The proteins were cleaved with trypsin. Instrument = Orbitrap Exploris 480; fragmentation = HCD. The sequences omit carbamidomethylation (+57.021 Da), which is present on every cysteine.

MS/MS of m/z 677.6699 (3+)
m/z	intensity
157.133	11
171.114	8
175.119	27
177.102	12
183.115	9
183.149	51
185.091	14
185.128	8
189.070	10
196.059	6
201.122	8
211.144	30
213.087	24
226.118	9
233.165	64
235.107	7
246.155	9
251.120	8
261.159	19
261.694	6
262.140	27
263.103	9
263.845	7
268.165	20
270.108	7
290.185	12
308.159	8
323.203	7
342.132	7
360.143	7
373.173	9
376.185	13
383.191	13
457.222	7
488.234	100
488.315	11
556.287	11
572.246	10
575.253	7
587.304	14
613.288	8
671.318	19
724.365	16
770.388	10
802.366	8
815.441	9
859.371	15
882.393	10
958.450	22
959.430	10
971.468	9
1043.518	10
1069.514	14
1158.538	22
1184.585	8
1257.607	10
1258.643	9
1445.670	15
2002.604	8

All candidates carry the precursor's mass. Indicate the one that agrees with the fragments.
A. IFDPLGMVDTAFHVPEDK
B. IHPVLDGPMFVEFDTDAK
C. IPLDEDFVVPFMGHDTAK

IFDPLGMVDTAFHVPEDK, listed as A.

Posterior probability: 99%
Peaks accounted for: y2+ (262.140), y4+ (488.234), y5+ (587.304), y6+ (724.365), y9+ (1043.518), y10+ (1158.538), y11+ (1257.607), y13+ (1445.670), b2+ (261.159), b3+ (376.185), y3-H2O+ (373.173), a2+ (233.165), internal-PLG (268.165), internal-DPLG (383.191)